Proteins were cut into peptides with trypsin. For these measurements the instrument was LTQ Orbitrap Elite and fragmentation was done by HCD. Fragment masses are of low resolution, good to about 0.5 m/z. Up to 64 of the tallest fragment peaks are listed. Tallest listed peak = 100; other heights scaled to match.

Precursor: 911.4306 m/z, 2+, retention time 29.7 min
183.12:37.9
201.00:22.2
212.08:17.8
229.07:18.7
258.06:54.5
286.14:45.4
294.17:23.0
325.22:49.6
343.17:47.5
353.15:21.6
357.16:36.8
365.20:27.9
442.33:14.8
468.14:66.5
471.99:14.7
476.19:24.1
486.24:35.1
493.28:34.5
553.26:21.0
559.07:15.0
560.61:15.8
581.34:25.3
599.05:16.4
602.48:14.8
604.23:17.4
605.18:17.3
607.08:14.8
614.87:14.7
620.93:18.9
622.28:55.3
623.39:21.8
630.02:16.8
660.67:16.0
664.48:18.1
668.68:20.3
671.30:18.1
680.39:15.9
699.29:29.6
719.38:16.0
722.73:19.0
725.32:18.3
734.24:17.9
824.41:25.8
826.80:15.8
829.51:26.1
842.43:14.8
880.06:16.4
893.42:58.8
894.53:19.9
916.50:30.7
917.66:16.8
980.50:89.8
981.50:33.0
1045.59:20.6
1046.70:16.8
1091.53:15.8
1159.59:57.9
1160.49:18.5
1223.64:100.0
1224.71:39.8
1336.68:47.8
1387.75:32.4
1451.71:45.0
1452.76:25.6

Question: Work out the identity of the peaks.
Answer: 294.17 is y2, 365.20 is y3, 493.28 is y4, 622.28 is y5, 893.42 is y8, 980.50 is y9, 1223.64 is y11, 1336.68 is y12, 1451.71 is y13, 201.00 is b2, 258.06 is b3, 486.24 is b5, 842.43 is b8, 476.19 is y4-NH3, 1091.53 is y10-H2O, 183.12 is b2-H2O, 353.15 is b4-H2O, 468.14 is b5-H2O, 581.34 is b6-H2O, 824.41 is b8-H2O, 343.17 is a4, 623.39 is y5 M+1, 894.53 is y8 M+1, 981.50 is y9 M+1, 1224.71 is y11 M+1, 1452.76 is y13 M+1

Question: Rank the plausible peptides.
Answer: EAGIDINESGTIEQAM[Oxidation]K
ID confidence: almost certain

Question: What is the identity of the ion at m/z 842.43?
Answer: Ion: b8. m/z: 842.43. Corresponds to the first 8 residues (EAGIDINE), charge 1+.

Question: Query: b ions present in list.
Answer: b2, b3, b5 and b8.